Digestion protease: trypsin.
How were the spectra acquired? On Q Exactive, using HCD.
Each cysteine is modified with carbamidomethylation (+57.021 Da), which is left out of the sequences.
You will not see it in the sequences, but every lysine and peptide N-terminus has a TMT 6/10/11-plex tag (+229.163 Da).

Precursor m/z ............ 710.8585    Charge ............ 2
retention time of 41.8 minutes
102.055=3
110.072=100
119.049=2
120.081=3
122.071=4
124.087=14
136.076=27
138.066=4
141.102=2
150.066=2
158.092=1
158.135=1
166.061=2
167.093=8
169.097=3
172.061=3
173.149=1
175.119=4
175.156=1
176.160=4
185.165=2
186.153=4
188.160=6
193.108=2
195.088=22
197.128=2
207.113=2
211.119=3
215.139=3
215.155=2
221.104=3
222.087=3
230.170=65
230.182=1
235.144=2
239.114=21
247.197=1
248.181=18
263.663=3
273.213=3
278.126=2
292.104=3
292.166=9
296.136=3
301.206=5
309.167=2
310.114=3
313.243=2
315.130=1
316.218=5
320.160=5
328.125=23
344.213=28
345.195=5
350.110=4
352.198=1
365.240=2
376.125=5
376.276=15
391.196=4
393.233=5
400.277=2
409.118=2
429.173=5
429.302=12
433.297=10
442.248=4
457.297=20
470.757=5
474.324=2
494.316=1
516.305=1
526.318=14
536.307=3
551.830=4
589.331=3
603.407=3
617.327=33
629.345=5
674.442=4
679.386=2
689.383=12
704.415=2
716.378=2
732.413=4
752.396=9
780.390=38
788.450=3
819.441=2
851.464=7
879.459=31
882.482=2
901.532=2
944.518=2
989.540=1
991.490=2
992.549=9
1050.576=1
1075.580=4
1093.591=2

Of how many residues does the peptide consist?
Residues: 10.

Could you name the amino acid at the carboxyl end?
Aspartate, symbol D.

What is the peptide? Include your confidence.
NICYVITHGD (0.99)

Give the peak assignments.
H immonium 110.072, Y immonium 136.076, HG-CO internal 167.093, HG internal 195.088, IT-H2O internal 197.128, TH-CO internal 211.119, IT internal 215.139, TH-H2O internal 221.104, cleaved tag 230.170, TH internal 239.114, THG-H2O internal 278.126, THG internal 296.136, y_3-H2O+ 310.114, a_1+ 316.218, y_3+ 328.125, b_1+ 344.213, ITH internal 352.198, y_4+ 429.173, a_2+ 429.302, b_2+ 457.297, a_3+ 589.331, b_3+ 617.327, a_4+ 752.396, b_4+ 780.390, a_5+ 851.464, b_5+ 879.459, b_6+ 992.549, b_7-H2O+ 1075.580, b_7+ 1093.591

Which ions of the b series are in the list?
b1, b2, b3, b4, b5, b6 and b7.

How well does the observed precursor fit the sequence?
By calculation the m/z is 710.8582, which means an error of +0.4 ppm.

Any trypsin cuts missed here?
Zero missed sites.

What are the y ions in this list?
y3 and y4.